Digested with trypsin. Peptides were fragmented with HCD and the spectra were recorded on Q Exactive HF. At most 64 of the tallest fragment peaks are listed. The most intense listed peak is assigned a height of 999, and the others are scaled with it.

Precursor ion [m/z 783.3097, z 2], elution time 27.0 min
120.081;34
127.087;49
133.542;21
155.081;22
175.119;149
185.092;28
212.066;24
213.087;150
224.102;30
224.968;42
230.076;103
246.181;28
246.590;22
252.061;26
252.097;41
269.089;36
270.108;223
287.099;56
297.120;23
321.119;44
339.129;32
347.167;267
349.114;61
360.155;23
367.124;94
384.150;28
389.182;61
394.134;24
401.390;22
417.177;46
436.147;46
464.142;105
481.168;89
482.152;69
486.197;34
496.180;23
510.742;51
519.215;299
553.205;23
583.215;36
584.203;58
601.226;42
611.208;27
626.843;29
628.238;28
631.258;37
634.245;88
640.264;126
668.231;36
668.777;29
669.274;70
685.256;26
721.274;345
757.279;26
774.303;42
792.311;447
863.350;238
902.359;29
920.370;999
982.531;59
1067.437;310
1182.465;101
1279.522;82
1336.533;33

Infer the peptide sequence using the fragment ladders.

Precursor m/z = 783.3097, charge = 2+, neutral mass = 1564.605 Da.

The y series goes from the C-terminus, and its starting value is water plus a proton (19.018):
y1 175.119: +156.101 = R
y3 347.167: +172.048 = a gap, perhaps D + G
y5 519.215: +172.048 = a gap, perhaps D + G
y6 634.245: +115.030 = D
y7 721.274: +87.029 = S
y8 792.311: +71.037 = A
y9 863.350: +71.039 = A
y10 920.370: +57.020 = G
y11 1067.437: +147.067 = F
y12 1182.465: +115.028 = D
y13 1279.522: +97.057 = P
y14 1336.533: +57.011 = G
The gap from the last y ion to the whole peptide (MH+) is 229.08, which corresponds to a gap, perhaps D + N

b-ion series, N-terminus onward, starting at 1.007 (a proton):
b2 230.076: +229.069 = a gap, perhaps D + N
b3 287.099: +57.023 = G
b4 384.150: +97.051 = P
b? 774.303: +390.153 = an unresolved gap

From these steps alone: [gap 229.069]GPDFGAASD[gap 172.048][gap 172.048]R.

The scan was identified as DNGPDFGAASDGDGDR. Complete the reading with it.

229.069 Da is DN, whose residues add up to 229.070.
172.048 Da is GD, whose residues add up to 172.048.
172.048 Da is GD, whose residues add up to 172.048.
Peptide mass: 1564.603 Da (calculated).

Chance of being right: 99%
Ions assigned: imm. F (120.081) | internal-GP-CO (127.087) | internal-GP (155.081) | y1 (175.119) | internal-PD-CO (185.092) | b2-H2O (212.066) | internal-PD (213.087) | b2 (230.076) | b3-H2O (269.089) | internal-GPD (270.108) | b3 (287.099) | y3 (347.167) | internal-PDF (360.155) | b4-NH3 (367.124) | b4 (384.150) | internal-GPDF (417.177) | b5-H2O (481.168) | b5-NH3 (482.152) | y5 (519.215) | b6-H2O (628.238) | y13-H2O++ (631.258) | y6 (634.245) | y13++ (640.264) | y14++ (668.777) | b7-H2O (685.256) | y7 (721.274) | b8-NH3 (757.279) | b8 (774.303) | y8 (792.311) | y9 (863.350) | y10-H2O (902.359) | y10 (920.370) | y11 (1067.437) | y12 (1182.465) | y13 (1279.522) | y14 (1336.533)